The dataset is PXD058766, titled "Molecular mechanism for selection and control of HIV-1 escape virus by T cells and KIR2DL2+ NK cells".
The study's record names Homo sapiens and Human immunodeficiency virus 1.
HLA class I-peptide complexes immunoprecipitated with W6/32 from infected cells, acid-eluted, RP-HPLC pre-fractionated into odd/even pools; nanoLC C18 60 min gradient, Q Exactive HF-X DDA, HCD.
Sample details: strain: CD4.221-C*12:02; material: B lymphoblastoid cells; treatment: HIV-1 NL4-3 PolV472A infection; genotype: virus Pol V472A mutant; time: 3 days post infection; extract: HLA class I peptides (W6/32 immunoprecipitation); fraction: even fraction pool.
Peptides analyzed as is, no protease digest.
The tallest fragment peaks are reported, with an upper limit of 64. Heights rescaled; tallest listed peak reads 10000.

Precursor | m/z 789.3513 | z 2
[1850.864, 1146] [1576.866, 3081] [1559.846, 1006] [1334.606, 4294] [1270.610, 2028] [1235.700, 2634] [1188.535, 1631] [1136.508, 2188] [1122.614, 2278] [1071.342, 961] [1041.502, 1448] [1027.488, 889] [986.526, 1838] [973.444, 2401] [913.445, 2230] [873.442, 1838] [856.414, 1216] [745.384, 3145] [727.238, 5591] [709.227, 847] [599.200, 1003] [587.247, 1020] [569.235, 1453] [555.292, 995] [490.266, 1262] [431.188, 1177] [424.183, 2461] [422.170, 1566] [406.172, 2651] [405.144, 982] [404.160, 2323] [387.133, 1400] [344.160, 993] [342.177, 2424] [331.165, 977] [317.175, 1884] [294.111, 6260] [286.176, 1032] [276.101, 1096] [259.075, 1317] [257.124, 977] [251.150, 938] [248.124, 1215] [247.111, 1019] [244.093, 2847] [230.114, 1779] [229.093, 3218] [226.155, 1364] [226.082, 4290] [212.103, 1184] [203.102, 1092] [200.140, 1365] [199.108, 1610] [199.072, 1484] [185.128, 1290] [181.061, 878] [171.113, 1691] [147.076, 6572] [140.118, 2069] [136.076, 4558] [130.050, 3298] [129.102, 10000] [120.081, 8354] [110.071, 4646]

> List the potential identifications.
ENPTYKFFEQM(ox)Q
Confidence in the match: firm
Close rivals: none

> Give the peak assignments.
- imm. F, 120.081
- y1, 147.076
- y2, 294.111
- imm. Y, 136.076
- y10, 1334.606
- b2-H2O, 226.082
- y1-NH3, 130.050
- b2, 244.093
- b4-H2O, 424.183
- y7, 973.444
- y3-H2O, 404.160
- y8, 1136.508
- y10-CH4SO, 1270.610
- y2-CH4SO, 230.114
- y3, 422.170
- int(PTYK), 490.266
- y2-H2O, 276.101
- b5-H2O, 587.247
- y3-NH3, 405.144
- b8, 1027.488